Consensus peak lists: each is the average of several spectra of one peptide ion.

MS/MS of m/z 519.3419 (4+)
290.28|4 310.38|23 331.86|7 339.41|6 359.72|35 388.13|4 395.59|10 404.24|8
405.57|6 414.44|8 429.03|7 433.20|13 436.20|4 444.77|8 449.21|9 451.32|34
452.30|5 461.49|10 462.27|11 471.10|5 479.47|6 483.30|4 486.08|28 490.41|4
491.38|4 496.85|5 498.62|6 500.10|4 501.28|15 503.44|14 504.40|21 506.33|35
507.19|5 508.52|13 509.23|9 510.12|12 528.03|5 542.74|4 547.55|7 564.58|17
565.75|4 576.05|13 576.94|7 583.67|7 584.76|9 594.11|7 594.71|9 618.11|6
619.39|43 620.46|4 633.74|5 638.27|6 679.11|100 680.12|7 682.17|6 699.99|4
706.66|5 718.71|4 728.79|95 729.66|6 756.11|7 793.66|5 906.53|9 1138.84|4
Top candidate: (itraq8)-SNIVGLPVSLLLLK(itraq8)
How sure: very strong
Also possible: n/a
Mods: an iTRAQ 8-plex tag on the N-terminus and an iTRAQ 8-plex tag on K14
Formula: C83[13C]14H172N22[15N]2O24
Theoretical neutral mass: 2073.3387 Da
Matched intensity: 53%
Protein match: Bifunctional protein FolD 2 (FOLD2, Q9LHH7)
Taxon: Arabidopsis thaliana
Stretches of unproven order: S1-N2, G5-L6, P7-L12
Ions assigned: 310.38: b_3(2+), 359.72: b_4(2+), 433.20: y_1-H2O, 451.32: y_1, 452.30: y_1 iso1, 506.33: b_2, 507.19: b_2 iso1, 564.58: y_2, 565.75: y_2 iso1, 594.11: y_8(2+), 619.39: b_3, 620.46: b_3 iso1, 679.11: y_10(2+), 728.79: y_11(2+), 756.11: b_12(2+)

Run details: The specimen is from Arabidopsis thaliana. Fragmentation was done with CID. The fragment scans are low resolution (about ±0.5 m/z).